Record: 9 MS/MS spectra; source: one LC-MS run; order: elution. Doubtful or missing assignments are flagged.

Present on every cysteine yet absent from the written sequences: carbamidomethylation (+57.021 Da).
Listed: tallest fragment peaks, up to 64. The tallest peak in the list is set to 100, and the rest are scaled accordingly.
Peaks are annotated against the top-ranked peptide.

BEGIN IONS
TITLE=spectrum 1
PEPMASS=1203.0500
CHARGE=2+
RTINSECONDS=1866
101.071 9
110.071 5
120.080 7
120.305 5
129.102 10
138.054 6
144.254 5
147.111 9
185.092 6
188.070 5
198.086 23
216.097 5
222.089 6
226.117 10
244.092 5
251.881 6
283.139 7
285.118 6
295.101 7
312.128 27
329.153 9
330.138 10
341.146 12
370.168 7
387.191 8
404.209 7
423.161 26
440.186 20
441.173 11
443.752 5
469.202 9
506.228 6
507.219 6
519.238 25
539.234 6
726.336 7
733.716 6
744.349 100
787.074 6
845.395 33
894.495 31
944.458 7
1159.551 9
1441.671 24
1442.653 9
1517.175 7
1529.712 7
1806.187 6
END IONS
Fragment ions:
147.111  y1
404.209  y3
519.238  y4
744.349  y6
845.395  y7
944.458  y8
1159.551  y10
1442.653  y13
1529.712  y14
330.138  b4
129.102  y1-H2O
387.191  y3-NH3
726.336  y6-H2O
312.128  b4-H2O
440.186  b5-H2O
441.173  b5-NH3
101.071  a1
185.092  internal-PS
198.086  internal-SQ-H2O
216.097  internal-SQ
226.117  internal-QP
244.092  internal-QD
370.168  internal-GSQP
469.202  internal-PQDQ
120.080  F immonium
Interpretation: QGGSQPSSFSPGQ[Deamidated]SQVTPQDQEK [about even] / QGGSQPSSFSPGQSQVTPQDQEK via the M+1 peak [less likely]

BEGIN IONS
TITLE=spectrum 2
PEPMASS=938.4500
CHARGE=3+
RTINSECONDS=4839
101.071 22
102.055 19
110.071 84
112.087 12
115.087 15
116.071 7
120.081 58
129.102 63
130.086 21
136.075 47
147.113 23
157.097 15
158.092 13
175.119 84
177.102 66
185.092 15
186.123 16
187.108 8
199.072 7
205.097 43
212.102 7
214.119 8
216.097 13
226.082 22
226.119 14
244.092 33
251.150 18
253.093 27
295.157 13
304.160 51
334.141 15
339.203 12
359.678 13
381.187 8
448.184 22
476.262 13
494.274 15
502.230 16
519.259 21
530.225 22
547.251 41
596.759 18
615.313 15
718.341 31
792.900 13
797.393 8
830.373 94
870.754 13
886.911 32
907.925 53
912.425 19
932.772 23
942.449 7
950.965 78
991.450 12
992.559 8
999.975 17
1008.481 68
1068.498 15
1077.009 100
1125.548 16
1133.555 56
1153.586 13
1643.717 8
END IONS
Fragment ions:
175.119  y1
304.160  y2
295.157  y4²⁺
718.341  y5
359.678  y5²⁺
596.759  y9²⁺
830.373  y13²⁺
886.911  y14²⁺
950.965  y15²⁺
1008.481  y16²⁺
1077.009  y17²⁺
1133.555  y18²⁺
205.097  b2
334.141  b3
448.184  b4
547.251  b5
797.393  b7
912.425  b8
1153.586  b10
158.092  y1-NH3
942.449  y15-NH3²⁺
999.975  y16-NH3²⁺
1068.498  y17-NH3²⁺
530.225  b5-NH3
177.102  a2
519.259  a5
186.123  internal-NV-CO
214.119  internal-NV
216.097  internal-EN-CO
226.082  internal-EN-H2O
244.092  internal-EN
251.150  internal-IH
253.093  internal-HD
339.203  internal-PLQ
381.187  internal-HDK
494.274  internal-IHDK
101.071  Q immonium
102.055  E immonium
110.071  H immonium
112.087  R-NH3 immonium
120.081  F immonium
Interpretation: GFENVIHDKLPLQESEEEEREER via the M+1 peak [highly likely]

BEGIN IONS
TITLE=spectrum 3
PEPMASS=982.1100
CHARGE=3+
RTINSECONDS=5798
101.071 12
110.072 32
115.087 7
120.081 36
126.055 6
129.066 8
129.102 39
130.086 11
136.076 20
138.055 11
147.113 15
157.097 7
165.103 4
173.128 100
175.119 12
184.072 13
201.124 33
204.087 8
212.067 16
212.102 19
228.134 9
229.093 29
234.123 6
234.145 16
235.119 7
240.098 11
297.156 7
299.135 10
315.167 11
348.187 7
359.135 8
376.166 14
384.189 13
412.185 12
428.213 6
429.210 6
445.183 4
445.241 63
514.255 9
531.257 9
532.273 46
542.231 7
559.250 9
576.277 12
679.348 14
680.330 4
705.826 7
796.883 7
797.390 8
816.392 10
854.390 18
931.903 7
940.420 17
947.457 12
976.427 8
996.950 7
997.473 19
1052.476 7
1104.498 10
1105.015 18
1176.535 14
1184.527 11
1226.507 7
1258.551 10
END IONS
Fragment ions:
147.113  y1
234.145  y2
348.187  y3
445.241  y4
532.273  y5
679.348  y6
816.392  y7
976.427  y8
1226.507  y10
796.883  y13²⁺
854.390  y14²⁺
940.420  y16²⁺
996.950  y17²⁺
1104.498  y19²⁺
1184.527  y20²⁺
201.124  b2
315.167  b3
429.210  b4
576.277  b5
129.102  y1-H2O
130.086  y1-NH3
428.213  y4-NH3
514.255  y5-H2O
931.903  y16-NH3²⁺
1052.476  y18-NH3²⁺
297.156  b3-H2O
412.185  b4-NH3
559.250  b5-NH3
173.128  a2
212.102  internal-PN
228.134  internal-LN
229.093  internal-NN
299.135  internal-SPN
101.071  Q immonium
110.072  H immonium
120.081  F immonium
136.076  Y immonium
797.390  y13²⁺ 13C
Interpretation: SLNNFCSQIGDDRPISYCHFSPNSK via the M+1 peak [highly likely]

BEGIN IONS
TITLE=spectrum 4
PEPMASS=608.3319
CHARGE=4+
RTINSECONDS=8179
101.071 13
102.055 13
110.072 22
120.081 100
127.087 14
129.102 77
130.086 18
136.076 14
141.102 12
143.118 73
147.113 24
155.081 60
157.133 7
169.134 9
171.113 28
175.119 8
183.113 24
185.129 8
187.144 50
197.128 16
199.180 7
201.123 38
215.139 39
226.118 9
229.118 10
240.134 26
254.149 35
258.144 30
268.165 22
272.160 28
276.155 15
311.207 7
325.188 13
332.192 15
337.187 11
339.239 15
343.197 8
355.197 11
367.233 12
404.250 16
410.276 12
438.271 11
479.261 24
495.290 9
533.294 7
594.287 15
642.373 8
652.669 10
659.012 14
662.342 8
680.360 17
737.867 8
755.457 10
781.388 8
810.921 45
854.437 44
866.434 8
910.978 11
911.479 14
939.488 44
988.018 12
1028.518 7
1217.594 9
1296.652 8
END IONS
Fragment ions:
147.113  y1
276.155  y2
404.250  y3
533.294  y4
680.360  y5
1296.652  y11
810.921  y14²⁺
854.437  y15²⁺
910.978  y16²⁺
939.488  y17²⁺
988.018  y18²⁺
659.012  y18³⁺
171.113  b2
272.160  b3
129.102  y1-H2O
130.086  y1-NH3
258.144  y2-H2O
254.149  b3-H2O
367.233  b4-H2O
438.271  b5-H2O
143.118  a2
127.087  internal-PG-CO
155.081  internal-PG
157.133  internal-LA-CO
183.113  internal-LS-H2O
185.129  internal-LA
187.144  internal-LT-CO
197.128  internal-LT-H2O
201.123  internal-LS
215.139  internal-LT
226.118  internal-APG
268.165  internal-PGL
355.197  internal-PGLS
102.055  E immonium
120.081  F immonium
911.479  y16²⁺ 13C
Interpretation: GLTLAPGLSPARPLFGSDFEKEK [almost certain]

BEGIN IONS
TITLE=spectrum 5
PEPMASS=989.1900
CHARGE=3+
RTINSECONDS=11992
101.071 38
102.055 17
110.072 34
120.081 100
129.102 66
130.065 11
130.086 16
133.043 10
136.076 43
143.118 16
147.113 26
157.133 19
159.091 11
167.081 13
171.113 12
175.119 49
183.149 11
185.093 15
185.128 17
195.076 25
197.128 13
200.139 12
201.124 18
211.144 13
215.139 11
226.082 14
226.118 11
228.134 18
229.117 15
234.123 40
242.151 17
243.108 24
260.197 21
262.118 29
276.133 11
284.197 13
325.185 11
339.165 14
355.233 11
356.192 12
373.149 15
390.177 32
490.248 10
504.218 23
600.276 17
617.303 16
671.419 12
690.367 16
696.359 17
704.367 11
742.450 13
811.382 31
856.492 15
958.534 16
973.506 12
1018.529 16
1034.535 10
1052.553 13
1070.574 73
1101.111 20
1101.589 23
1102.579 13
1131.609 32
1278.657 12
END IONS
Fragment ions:
147.113  y1
260.197  y2
490.248  y4
690.367  y6
973.506  y9
1070.574  y10
1052.553  y20²⁺
1101.111  y21²⁺
262.118  b2
390.177  b3
504.218  b4
617.303  b5
129.102  y1-H2O
130.086  y1-NH3
373.149  b3-NH3
600.276  b5-NH3
234.123  a2
325.185  internal-NIP
356.192  internal-QNI
101.071  Q immonium
110.072  H immonium
120.081  F immonium
Interpretation: NFQNIFPPSATLHLSNIPPSVTVDDLK via the M+1 peak [highly likely]

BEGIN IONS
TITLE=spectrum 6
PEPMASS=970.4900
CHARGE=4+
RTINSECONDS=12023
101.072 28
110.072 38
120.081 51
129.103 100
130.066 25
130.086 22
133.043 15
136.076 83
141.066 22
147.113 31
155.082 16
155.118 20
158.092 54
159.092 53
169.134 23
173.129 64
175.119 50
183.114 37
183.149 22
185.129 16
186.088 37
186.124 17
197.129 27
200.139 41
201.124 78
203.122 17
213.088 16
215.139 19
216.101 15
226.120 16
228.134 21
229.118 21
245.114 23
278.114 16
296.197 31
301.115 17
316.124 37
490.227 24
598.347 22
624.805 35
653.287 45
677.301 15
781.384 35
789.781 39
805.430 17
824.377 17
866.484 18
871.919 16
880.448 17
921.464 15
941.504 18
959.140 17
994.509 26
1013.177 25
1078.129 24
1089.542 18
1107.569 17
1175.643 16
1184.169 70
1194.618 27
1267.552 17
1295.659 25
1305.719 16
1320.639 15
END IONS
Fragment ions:
147.113  y1
490.227  y4
653.287  y5
781.384  y6
880.448  y7
994.509  y8
1107.569  y9
1194.618  y10
1295.659  y11
1013.177  y25³⁺
201.124  b2
129.103  y1-H2O
130.086  y1-NH3
245.114  y2-NH3
183.114  b2-H2O
296.197  b3-H2O
173.129  a2
301.115  internal-DGQ
101.072  Q immonium
120.081  F immonium
133.043  C(cam) immonium
136.076  Y immonium
Interpretation: LSLDGQNIYNACCTLRIDFSKLTSLNVKYNNDK via the M+1 peak [highly likely]

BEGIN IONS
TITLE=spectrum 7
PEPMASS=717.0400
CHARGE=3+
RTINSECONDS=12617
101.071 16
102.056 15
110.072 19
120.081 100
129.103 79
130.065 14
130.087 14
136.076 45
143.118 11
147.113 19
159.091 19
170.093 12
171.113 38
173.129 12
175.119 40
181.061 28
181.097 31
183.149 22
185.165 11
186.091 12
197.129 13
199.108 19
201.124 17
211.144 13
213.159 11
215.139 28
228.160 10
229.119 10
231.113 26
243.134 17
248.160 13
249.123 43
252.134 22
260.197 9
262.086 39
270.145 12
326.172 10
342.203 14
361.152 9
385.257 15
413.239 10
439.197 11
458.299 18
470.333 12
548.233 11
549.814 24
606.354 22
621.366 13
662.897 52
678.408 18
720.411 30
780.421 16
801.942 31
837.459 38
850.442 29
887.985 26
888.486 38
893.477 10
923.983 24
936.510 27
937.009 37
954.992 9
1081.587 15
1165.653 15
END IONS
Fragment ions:
175.119  y1
385.257  y3
549.814  y10²⁺
606.354  y11²⁺
662.897  y12²⁺
720.411  y13²⁺
801.942  y14²⁺
837.459  y15²⁺
887.985  y16²⁺
936.510  y17²⁺
678.408  y6-NH3
1081.587  y10-NH3
102.056  a1
249.123  a2
252.134  internal-PTA-H2O
270.145  internal-PTA
342.203  internal-DLL
548.233  internal-PTAYD
101.071  Q immonium
120.081  F immonium
136.076  Y immonium
888.486  y16²⁺ 13C
937.009  y17²⁺ 13C
Interpretation: EFPTAYDLLGAFQPGRPLR via the M+1 peak [highly likely]

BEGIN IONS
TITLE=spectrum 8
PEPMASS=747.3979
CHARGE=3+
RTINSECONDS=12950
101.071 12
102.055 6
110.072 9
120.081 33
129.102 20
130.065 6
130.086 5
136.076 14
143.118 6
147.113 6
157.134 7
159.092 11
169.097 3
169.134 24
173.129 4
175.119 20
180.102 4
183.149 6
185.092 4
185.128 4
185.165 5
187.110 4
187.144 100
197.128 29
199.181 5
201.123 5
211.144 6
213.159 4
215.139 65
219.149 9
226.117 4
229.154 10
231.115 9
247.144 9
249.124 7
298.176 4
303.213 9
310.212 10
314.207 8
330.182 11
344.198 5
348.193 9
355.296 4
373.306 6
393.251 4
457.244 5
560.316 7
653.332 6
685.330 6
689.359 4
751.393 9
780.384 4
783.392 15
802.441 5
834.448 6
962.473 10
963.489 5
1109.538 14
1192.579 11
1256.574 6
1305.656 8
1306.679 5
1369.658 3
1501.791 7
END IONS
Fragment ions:
175.119  y1
303.213  y2
560.316  y4
689.359  y5
802.441  y6
962.473  y7
1109.538  y8
1256.574  y9
1369.658  y10
685.330  y10²⁺
783.392  y12²⁺
215.139  b2
314.207  b3
1192.579  y9-CH4SO
1305.656  y10-CH4SO
653.332  y10-CH4SO²⁺
1501.791  y12-CH4SO
751.393  y12-CH4SO²⁺
197.128  b2-H2O
187.144  a2
183.149  internal-LP-CO
185.165  internal-LV-CO
211.144  internal-LP
213.159  internal-LV
219.149  internal-VF-CO
247.144  internal-VF
249.124  internal-FT
310.212  internal-LPV
330.182  internal-VFT-H2O
348.193  internal-VFT
457.244  internal-PVIM[Oxidation]
101.071  Q immonium
102.055  E immonium
120.081  F immonium
Interpretation: TLVFTLPVIM[Oxidation]FCLEQEKR [almost certain]

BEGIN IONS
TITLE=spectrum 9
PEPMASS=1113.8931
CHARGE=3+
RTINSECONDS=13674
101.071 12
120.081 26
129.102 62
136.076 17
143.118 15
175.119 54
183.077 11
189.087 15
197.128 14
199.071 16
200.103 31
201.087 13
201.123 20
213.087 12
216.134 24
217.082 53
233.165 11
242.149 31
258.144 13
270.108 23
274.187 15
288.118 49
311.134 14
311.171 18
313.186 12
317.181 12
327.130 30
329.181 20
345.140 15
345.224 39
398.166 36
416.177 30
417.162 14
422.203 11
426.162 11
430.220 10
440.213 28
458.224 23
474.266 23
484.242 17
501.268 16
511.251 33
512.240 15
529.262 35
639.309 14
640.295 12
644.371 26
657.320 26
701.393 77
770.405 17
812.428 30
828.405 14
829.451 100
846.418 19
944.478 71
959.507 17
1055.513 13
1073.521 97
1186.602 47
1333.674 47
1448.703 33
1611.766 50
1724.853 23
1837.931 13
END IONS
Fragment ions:
175.119  y1
274.187  y2
345.224  y3
474.266  y4
644.371  y6
701.393  y7
829.451  y8
944.478  y9
1073.521  y10
1186.602  y11
1333.674  y12
1448.703  y13
1611.766  y14
1724.853  y15
1837.931  y16
242.149  b3
329.181  b4
458.224  b5
529.262  b6
657.320  b7
770.405  b8
812.428  y8-NH3
1055.513  y10-H2O
311.171  b4-H2O
440.213  b5-H2O
511.251  b6-H2O
639.309  b7-H2O
640.295  b7-NH3
101.071  a2
501.268  a6
183.077  internal-EA-H2O
189.087  internal-TS
199.071  internal-SE-H2O
200.103  internal-AQ
201.087  internal-EA
201.123  internal-IS
216.134  internal-SK
217.082  internal-SE
258.144  internal-GIS
270.108  internal-SEA-H2O
288.118  internal-SEA
313.186  internal-AQL
317.181  internal-TSK
416.177  internal-SEAQ
417.162  internal-TDAE
426.162  internal-YDF
120.081  F immonium
136.076  Y immonium
Interpretation: AGISEAQLTDAETSKLIYDFIEDQGGLEAVR [almost certain]

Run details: The sample under study is from Homo sapiens. The sample: material: peripheral blood mononuclear cells; treatment: untreated control; extract: nuclear proteins; method: Q Exactive LC-MS/MS. Enzyme: trypsin. Precursors were fragmented using HCD.